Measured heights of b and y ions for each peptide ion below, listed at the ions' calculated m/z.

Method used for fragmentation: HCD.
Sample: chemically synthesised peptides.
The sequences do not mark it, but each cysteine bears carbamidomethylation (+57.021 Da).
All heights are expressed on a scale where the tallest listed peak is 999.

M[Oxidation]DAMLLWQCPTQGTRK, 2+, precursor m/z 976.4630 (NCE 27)
(263.0696 195) b2
(334.1067 539) b3
(465.1472 149) b4
(578.2313 212) b5
(687.8510 149) y11^2+
(691.3154 130) b6
(744.3930 137) y12^2+
(787.4421 444) y7
(845.4318 310) y14^2+
(947.4727 544) y8
(1075.5312 628) y9
(1261.6106 999) y10
(1374.6947 552) y11
(1487.7787 224) y12
(1618.8192 170) y13

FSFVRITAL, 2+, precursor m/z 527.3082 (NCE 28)
(132.1019 228) y1
(203.1390 210) y2
(235.1077 338) b2
(304.1867 40) y3
(319.1765 14) b5^2+
(375.7185 14) b6^2+
(382.1761 34) b3
(410.2580 45) y7^2+
(426.2423 46) b7^2+
(453.7740 13) y8^2+
(461.7609 39) b8^2+
(573.3719 220) y5
(637.3456 89) b5
(672.4403 362) y6
(750.4297 96) b6
(819.5087 999) y7
(851.4774 280) b7
(906.5407 632) y8
(922.5145 308) b8

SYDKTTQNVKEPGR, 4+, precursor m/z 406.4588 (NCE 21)
(165.1002 19) y3^2+
(175.1190 7) y1
(232.1404 10) y2
(251.1026 62) b2
(293.6690 10) y5^2+
(298.1397 3) b5^2+
(329.1932 89) y3
(343.2032 9) y6^2+
(343.5210 7) y9^3+
(366.1296 5) b3
(377.2035 4) y10^3+
(400.2247 45) y7^2+
(419.9019 79) y11^3+
(432.2140 5) b11^3+
(458.2358 999) y4
(458.2442 999) y12^3+
(464.2540 38) y8^2+
(469.7143 4) b8^2+
(512.5986 419) y13^3+
(514.7778 60) y9^2+
(565.3016 162) y10^2+
(586.3307 34) y5
(595.2722 5) b5
(629.3491 20) y11^2+
(647.8173 10) b11^2+
(686.8626 7) y12^2+
(696.3199 6) b6
(799.4421 4) y7
(938.4214 5) b8

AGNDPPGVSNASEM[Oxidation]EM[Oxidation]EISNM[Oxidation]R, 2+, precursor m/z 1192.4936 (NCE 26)
(175.1190 8) y1
(322.1544 10) y2
(358.1357 19) b4
(436.1973 9) y3
(455.1885 12) b5
(523.2293 86) y4
(552.2413 7) b6
(636.3134 12) y5
(708.3311 124) b8
(765.3560 13) y6
(795.3632 12) b9
(909.4061 9) b10
(912.3914 7) y7
(965.4030 35) y17^2+
(980.4432 20) b11
(1013.9294 999) y18^2+
(1071.4429 54) y19^2+
(1128.4644 30) y20^2+
(1188.4694 24) y9
(1317.5120 11) y10
(1404.5439 48) y11
(1475.5811 11) y12
(1589.6240 28) y13
(1676.6560 78) y14
(1748.6738 9) b17
(1861.7578 11) b18
(1929.7987 21) y17

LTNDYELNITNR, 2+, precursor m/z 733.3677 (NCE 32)
(175.1190 149) y1
(215.1390 326) b2
(289.1619 135) y2
(329.1819 42) b3
(390.2096 495) y3
(444.2089 213) b4
(503.2936 285) y4
(511.7669 11) y8^2+
(607.2722 36) b5
(617.3365 746) y5
(730.4206 959) y6
(736.3148 38) b6
(849.3989 14) b7
(859.4632 999) y7
(963.4418 21) b8
(1022.5266 728) y8
(1076.5259 10) b9
(1137.5535 460) y9
(1251.5964 599) y10
(1291.6165 7) b11
(1352.6440 119) y11

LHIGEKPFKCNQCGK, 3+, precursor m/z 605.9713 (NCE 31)
(147.1128 147) y1
(204.1343 97) y2
(251.1503 827) b2
(364.1649 90) y3
(364.2343 149) b3
(492.2235 23) y4
(521.2339 34) y8^2+
(550.2984 24) b5
(569.7603 118) y9^2+
(633.8077 139) y10^2+
(698.3290 55) y11^2+
(726.8398 550) y12^2+
(766.2971 106) y6
(783.3818 999) y13^2+
(835.4005 28) b14^2+
(851.9113 51) y14^2+
(894.3920 32) y7
(1041.4604 30) y8
(1138.5132 199) y9

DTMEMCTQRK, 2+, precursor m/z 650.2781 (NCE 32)
(147.1128 148) y1
(217.0819 466) b2
(303.2139 137) y2
(348.1224 145) b3
(412.1993 216) y6^2+
(431.2725 114) y3
(476.7206 227) y7^2+
(477.1650 250) b4
(532.3202 304) y4
(542.2408 456) y8^2+
(592.7646 308) y9^2+
(692.3508 756) y5
(768.2361 55) b6
(823.3913 999) y6
(952.4339 848) y7
(1083.4744 459) y8
(1153.4435 53) b9

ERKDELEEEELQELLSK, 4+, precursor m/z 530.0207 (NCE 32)
(147.1128 204) y1
(174.1181 6) y3^2+
(230.6601 28) y4^2+
(234.1448 729) y2
(286.1510 49) b2
(295.1814 7) y5^2+
(329.6614 8) b5^2+
(347.2289 474) y3
(359.2107 51) y6^2+
(386.2034 41) b6^2+
(414.2459 91) b3
(415.7527 38) y7^2+
(450.7247 110) b7^2+
(460.3130 381) y4
(515.2460 299) b8^2+
(529.2729 58) b4
(553.2566 17) b13^3+
(579.7673 579) b9^2+
(589.3555 740) y5
(644.2886 999) b10^2+
(658.3155 67) b5
(700.8306 183) b11^2+
(717.4141 451) y6
(764.8599 59) b12^2+
(771.3995 99) b6
(829.3812 44) b13^2+
(900.4421 143) b7
(959.5408 10) y8
(1029.4847 80) b8
(1158.5273 48) b9
(1287.5699 38) b10
(1400.6539 10) b11

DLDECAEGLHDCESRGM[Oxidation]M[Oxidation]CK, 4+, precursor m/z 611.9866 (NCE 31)
(147.1128 121) y1
(229.1183 862) b2
(307.1435 42) y2
(344.1420 289) y8^3+
(344.1452 289) b3
(451.1881 221) y7^2+
(454.1789 33) y3
(473.1878 33) b4
(481.5142 110) y11^3+
(538.2160 125) y13^3+
(581.2302 129) y14^3+
(595.7247 188) y9^2+
(604.9092 401) y15^3+
(653.2382 351) y10^2+
(658.2528 999) y16^3+
(701.2670 252) y17^3+
(713.6009 34) b18^3+
(721.7676 587) y11^2+
(739.6093 922) y18^3+
(778.3096 93) y12^2+
(806.8204 804) y13^2+
(871.3417 468) y14^2+
(906.8602 580) y15^2+
(922.8624 45) b16^2+
(986.8755 296) y16^2+

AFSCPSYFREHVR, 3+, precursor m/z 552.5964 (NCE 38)
(175.1190 389) y1
(219.1128 180) b2
(274.1874 40) y2
(306.1448 36) b3
(348.6986 10) y5^2+
(411.2463 116) y3
(422.2328 25) y6^2+
(503.7645 56) y7^2+
(540.2889 63) y4
(547.2805 108) y8^2+
(595.8069 813) y9^2+
(675.8222 224) y10^2+
(719.3383 999) y11^2+
(792.8724 59) y12^2+
(1093.5537 10) y8
(1190.6066 23) y9

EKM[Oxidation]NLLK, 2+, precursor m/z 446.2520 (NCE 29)
(147.1128 999) y1
(258.1448 38) b2
(260.1969 366) y2
(373.2809 111) y3
(381.7307 257) y6^2+
(487.3239 244) y4
(519.2231 32) b4
(632.3073 55) b5
(634.3593 455) y5
(745.3913 57) b6

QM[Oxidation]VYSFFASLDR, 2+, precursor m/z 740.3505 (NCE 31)
(175.1190 389) y1
(276.1013 549) b2
(290.1459 106) y2
(375.1697 181) b3
(403.2299 97) y3
(428.2216 25) y7^2+
(490.2620 337) y4
(538.2330 40) b4
(553.2693 12) y9^2+
(561.2991 503) y5
(625.2650 11) b5
(676.3212 7) y11^2+
(708.3675 690) y6
(772.3334 6) b6
(855.4359 484) y7
(942.4680 999) y8
(1105.5312 763) y9
(1204.5997 534) y10
(1351.6351 15) y11

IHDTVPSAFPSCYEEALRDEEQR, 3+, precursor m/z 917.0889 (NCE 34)
(175.1190 154) y1
(251.1503 582) b2
(303.1775 254) y2
(366.1772 272) b3
(432.2201 73) y3
(467.2249 190) b4
(508.7596 16) y8^2+
(561.2627 195) y4
(566.2933 118) b5
(573.2809 19) y9^2+
(676.2897 54) y5
(719.3339 8) y11^2+
(799.3492 15) y12^2+
(832.3907 9) y6
(842.8652 9) y13^2+
(891.3916 152) y14^2+
(945.4749 6) y7
(964.9258 58) y15^2+
(1000.4443 57) y16^2+
(1016.5120 35) y8
(1043.9603 58) y17^2+
(1092.4867 999) y18^2+
(1142.0210 76) y19^2+
(1145.5546 18) y9
(1192.5448 149) y20^2+
(1250.0582 150) y21^2+
(1318.5878 5) y22^2+
(1781.7759 13) y14

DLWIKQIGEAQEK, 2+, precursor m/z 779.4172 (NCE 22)
(276.1554 129) y2
(415.1976 958) b3
(475.2511 178) y4
(528.2817 745) b4
(572.3220 201) y10^2+
(661.3151 638) y6
(665.3617 847) y11^2+
(774.3992 473) y7
(784.4352 186) b6
(897.5193 376) b7
(902.4578 812) y8
(1030.5527 999) y9
(1083.5834 197) b9
(1143.6368 424) y10